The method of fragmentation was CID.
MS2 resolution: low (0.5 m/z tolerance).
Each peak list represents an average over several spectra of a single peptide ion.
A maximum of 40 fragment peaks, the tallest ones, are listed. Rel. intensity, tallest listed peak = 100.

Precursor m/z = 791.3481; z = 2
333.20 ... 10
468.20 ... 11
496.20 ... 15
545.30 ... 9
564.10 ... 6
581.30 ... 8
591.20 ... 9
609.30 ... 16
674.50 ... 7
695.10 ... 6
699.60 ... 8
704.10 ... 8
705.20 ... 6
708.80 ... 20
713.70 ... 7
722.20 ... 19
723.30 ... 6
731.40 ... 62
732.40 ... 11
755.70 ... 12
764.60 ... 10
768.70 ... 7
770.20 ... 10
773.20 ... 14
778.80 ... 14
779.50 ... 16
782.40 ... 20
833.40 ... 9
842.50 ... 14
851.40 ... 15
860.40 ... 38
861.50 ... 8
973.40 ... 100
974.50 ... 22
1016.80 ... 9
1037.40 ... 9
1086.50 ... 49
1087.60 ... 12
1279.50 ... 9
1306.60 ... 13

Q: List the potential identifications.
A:
1) C[Carbamidomethyl]DGYILEGEELHF: confident, 99%

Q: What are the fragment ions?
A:
545.30  y4
674.50  y5
731.40  y6
860.40  y7
973.40  y8
1086.50  y9
1306.60  y11
333.20  b3
496.20  b4
609.30  b5
722.20  b6
851.40  b7
1037.40  b9
1279.50  b11
708.80  b12++
591.20  b5-H2O
833.40  b7-H2O
468.20  a4
581.30  a5
782.40  precursor-H2O++
723.30  b6 isotope
732.40  y6 isotope
861.50  y7 isotope
974.50  y8 isotope
1087.60  y9 isotope

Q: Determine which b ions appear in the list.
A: b3, b4, b5, b6, b7, b9, b11 and b12.

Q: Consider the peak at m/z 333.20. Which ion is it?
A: m/z 333.20 is b3: the first 3 residues (CDG), charge 1+.

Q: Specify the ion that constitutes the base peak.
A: The peak at m/z 973.40 is the ion y8, which here means the last 8 residues (LEGEELHF), charge 1+.

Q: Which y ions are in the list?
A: y4, y5, y6, y7, y8, y9 and y11.